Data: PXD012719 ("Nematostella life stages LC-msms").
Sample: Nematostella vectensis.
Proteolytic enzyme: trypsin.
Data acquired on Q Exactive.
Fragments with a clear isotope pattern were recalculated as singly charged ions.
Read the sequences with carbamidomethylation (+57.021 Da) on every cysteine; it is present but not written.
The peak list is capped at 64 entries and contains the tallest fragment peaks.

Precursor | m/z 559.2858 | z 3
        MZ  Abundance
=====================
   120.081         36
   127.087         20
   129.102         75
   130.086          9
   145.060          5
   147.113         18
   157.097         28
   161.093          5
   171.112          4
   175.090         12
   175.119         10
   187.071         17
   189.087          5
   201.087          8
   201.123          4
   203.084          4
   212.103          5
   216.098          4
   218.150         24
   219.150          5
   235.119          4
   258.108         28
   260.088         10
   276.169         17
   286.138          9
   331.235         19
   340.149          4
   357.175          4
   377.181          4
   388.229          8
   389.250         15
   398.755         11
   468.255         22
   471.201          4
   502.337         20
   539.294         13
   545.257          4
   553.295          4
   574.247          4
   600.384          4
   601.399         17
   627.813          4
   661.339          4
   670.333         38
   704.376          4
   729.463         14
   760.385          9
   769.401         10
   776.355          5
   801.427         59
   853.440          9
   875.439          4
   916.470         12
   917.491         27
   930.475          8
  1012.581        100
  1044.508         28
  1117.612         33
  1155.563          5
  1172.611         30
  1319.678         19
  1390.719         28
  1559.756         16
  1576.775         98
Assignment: VGEAFKNEPNCVIAK
Confidence: 99%
Not ruled out: -
Modifications: only the fixed ones | Molecular formula: C73H118N20O23S | Error: -2.6 ppm | Share of listed intensity explained: 56% | Cleavages seen: 12 of 14 | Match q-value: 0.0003 | Protein: protein disulfide-isomerase (NEMVEDRAFT_v1g239368, A7RMG9) | Location: 183-197 | Measured neutral mass: 1674.836 Da
Ion assignments: 120.081: immonium F; 129.102: a2; 130.086: y1-NH3; 147.113: y1; 157.097: b2; 187.071: internal GE; 201.087: internal EA; 201.123: y2-NH3; 212.103: internal PN; 218.150: y2; 258.108: internal GEA; 276.169: internal FK; 286.138: b3; 331.235: y3; 357.175: b4; 471.201: internal PNCV; 704.376: y6; 760.385: y13²⁺; 801.427: y7; 875.439: b8; 930.475: y8; 1044.508: y9; 1172.611: y10; 1319.678: y11; 1390.719: y12; 1559.756: y14-NH3; 1576.775: y14